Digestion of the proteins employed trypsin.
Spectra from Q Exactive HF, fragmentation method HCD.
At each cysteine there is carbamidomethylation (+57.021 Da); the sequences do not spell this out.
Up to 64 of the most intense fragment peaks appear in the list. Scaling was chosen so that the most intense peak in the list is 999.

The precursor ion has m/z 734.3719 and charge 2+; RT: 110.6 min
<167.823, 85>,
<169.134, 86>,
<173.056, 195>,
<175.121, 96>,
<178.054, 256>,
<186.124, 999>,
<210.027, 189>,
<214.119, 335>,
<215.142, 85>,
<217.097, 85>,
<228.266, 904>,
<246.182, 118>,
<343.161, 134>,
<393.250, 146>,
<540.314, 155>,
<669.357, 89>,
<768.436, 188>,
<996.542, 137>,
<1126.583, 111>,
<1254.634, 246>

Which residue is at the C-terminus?
Lysine (K)

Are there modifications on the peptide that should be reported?
No, nothing to report.

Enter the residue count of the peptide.
The peptide is 12 residues long.

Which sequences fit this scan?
{"NVEEEVVEFFVK": "99%"}

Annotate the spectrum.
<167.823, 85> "none",
<169.134, 86> "none",
<173.056, 195> "none",
<175.121, 96> "none",
<178.054, 256> "none",
<186.124, 999> "a2",
<210.027, 189> "none",
<214.119, 335> "b2",
<215.142, 85> "none",
<217.097, 85> "none",
<228.266, 904> "none",
<246.182, 118> "y2",
<343.161, 134> "b3",
<393.250, 146> "y3",
<540.314, 155> "y4",
<669.357, 89> "y5",
<768.436, 188> "y6",
<996.542, 137> "y8",
<1126.583, 111> "none",
<1254.634, 246> "y10"

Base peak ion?
The identity of the m/z 186.124 peak is a2: the first 2 residues (NV), charge 1+, minus CO.

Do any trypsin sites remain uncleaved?
None.

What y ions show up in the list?
y2, y3, y4, y5, y6, y8 and y10.